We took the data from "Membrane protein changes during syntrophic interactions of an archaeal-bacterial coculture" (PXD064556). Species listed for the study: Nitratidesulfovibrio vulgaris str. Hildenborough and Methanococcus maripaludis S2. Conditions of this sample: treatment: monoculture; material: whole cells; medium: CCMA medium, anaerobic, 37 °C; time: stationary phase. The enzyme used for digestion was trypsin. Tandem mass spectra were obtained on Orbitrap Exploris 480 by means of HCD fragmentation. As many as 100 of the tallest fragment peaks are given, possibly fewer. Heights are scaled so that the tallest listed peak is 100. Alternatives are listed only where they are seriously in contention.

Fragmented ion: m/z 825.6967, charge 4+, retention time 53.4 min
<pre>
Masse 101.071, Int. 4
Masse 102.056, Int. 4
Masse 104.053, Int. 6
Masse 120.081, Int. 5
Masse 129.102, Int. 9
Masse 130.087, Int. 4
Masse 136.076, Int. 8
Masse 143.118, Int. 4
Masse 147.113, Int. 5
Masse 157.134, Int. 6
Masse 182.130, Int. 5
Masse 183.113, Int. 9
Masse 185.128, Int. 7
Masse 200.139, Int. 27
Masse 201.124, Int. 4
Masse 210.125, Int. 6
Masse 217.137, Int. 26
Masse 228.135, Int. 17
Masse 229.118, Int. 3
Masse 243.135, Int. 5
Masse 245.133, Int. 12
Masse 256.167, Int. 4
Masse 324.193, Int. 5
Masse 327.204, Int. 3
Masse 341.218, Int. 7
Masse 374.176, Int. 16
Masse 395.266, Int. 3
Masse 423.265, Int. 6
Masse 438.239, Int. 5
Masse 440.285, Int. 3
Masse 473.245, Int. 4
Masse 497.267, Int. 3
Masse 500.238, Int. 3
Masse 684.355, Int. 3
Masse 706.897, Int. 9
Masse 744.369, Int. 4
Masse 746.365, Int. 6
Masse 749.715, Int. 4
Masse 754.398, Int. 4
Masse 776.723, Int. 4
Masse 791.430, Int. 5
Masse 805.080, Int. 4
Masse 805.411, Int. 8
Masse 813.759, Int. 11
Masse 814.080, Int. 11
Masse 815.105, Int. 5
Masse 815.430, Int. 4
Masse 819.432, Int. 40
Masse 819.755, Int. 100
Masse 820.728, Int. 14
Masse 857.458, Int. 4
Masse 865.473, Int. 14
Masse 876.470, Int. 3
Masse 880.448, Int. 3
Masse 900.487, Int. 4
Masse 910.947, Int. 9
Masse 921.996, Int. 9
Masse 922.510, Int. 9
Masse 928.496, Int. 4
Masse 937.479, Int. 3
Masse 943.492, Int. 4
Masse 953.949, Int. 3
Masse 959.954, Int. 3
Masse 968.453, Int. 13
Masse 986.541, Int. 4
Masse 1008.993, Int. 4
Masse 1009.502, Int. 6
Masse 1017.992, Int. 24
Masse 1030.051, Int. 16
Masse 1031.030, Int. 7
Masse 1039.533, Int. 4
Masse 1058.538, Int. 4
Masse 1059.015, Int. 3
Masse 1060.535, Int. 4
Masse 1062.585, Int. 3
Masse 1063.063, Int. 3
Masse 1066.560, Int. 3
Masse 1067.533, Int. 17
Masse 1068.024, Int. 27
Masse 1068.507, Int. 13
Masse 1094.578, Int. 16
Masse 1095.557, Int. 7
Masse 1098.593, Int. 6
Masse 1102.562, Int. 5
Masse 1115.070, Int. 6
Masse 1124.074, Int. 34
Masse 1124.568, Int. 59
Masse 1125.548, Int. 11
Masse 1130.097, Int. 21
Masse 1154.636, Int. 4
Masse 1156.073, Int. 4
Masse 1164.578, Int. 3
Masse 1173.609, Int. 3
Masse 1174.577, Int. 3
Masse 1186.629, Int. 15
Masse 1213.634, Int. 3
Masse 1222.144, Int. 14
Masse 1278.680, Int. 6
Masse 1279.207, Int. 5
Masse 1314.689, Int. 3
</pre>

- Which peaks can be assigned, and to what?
  147.113 -> y1; 706.897 -> y12²⁺; 865.473 -> y15²⁺; 921.996 -> y16²⁺; 986.541 -> y17²⁺; 1030.051 -> y18²⁺; 1094.578 -> y19²⁺; 1130.097 -> y20²⁺; 1186.629 -> y21²⁺; 791.430 -> y21³⁺; 1222.144 -> y22²⁺; 815.105 -> y22³⁺; 1278.680 -> y23²⁺; 876.470 -> y24³⁺; 245.133 -> b2; 374.176 -> b3; 473.245 -> b4; 744.369 -> b7; 857.458 -> b8; 928.496 -> b9; 129.102 -> y1-H2O; 130.087 -> y1-NH3; 1154.636 -> y21-CH4SO²⁺; 1213.634 -> y22-NH3²⁺; 217.137 -> a2; 900.487 -> a9; 256.167 -> int AAL; 327.204 -> int AALA; 102.056 -> immonium E; 104.053 -> immonium M

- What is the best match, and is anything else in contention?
  MLEVEAALALAESELGM[Oxidation]IPKEAAEEINRKK 90%

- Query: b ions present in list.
  b2, b3, b4, b7, b8 and b9.